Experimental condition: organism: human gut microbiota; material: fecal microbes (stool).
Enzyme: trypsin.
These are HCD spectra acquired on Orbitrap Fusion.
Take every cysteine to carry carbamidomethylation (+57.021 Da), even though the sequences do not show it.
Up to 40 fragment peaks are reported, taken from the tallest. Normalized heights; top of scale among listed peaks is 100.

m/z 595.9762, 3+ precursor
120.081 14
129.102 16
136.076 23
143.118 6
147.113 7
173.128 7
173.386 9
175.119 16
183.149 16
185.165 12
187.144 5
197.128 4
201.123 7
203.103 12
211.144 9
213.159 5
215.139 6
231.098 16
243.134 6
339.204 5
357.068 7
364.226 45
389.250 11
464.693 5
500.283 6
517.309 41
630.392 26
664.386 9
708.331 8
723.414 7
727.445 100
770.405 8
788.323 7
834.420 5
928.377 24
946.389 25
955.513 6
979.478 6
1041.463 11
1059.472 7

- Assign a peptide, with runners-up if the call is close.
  {"TEQYHEGTIPLQTLR": "99%"}

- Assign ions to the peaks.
    175.119 y(1)+
  389.250 y(3)+
  517.309 y(4)+
  630.392 y(5)+
  727.445 y(6)+
  364.226 y(6)++
  231.098 b(2)+
  788.323 b(6)+
  946.389 b(8)+
  1059.472 b(9)+
  500.283 y(4)-NH3+
  834.420 y(14)-NH3++
  928.377 b(8)-H2O+
  464.693 b(8)-H2O++
  1041.463 b(9)-H2O+
  203.103 a(2)+
  183.149 internal IP-CO
  187.144 internal TI-CO
  197.128 internal TI-H2O
  211.144 internal IP
  215.139 internal TI
  339.204 internal PLQ
  136.076 Y immonium

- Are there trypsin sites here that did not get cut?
  Zero.

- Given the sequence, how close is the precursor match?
  Calculated m/z 595.9758 implies an error of +0.6 ppm.